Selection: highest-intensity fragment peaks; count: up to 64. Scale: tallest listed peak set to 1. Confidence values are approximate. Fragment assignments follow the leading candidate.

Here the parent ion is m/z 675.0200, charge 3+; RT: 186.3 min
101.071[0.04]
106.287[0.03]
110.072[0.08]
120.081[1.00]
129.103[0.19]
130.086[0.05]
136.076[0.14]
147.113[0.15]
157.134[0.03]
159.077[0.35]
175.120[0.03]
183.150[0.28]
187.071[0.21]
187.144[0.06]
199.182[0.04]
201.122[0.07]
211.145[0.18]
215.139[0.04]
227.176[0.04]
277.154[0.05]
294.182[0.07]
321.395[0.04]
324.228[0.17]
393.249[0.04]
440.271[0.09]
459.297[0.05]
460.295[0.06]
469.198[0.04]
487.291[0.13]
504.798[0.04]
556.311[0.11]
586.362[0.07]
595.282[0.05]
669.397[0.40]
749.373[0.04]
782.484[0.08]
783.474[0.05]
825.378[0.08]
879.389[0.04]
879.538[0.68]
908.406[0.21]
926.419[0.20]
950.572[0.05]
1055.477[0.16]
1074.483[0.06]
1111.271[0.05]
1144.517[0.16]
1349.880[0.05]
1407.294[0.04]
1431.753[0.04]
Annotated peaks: 147.113 = y1+ +K, 294.182 = y2+ +F, 393.249 = y3+ +V, 556.311 = y4+ +Y, 669.397 = y5+ +L, 782.484 = y6+ +I, 879.538 = y7+ +P, 440.271 = y7++, 950.572 = y8+ +A, 187.071 = b2+ +DA, 595.282 = b6+, 825.378 = b8+ +TE, 926.419 = b9+ +T, 1144.517 = b11+ +FA, 129.103 = y1-H2O+, 130.086 = y1-NH3+, 277.154 = y2-NH3+, 908.406 = b9-H2O+, 1055.477 = b10-H2O+, 159.077 = a2+, 183.150 = internal PI-CO, 199.182 = internal IL-CO, 201.122 = internal SI, 211.145 = internal PI, 227.176 = internal IL, 324.228 = internal PIL, 487.291 = internal PILY, 586.362 = internal PILYV, 110.072 = immonium H, 120.081 = immonium F, 136.076 = immonium Y
What it could be: {"DASIAHTETFAPILYVFK": "fairly confident"}
Precursor mass error: -4.0 ppm; Matched intensity: 87%; Bonds covered: 12 of 17; Protein match: Alpha-aminoadipic semialdehyde dehydrogenase (ALDH7A1, P49419); Position in protein: 420-437; Stretches of unproven order: D1-A2, S3-H6, T7-E8

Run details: Species sampled: Homo sapiens. Recorded for this sample: strain: MCF7; material: cell line. The data were collected using HCD fragmentation.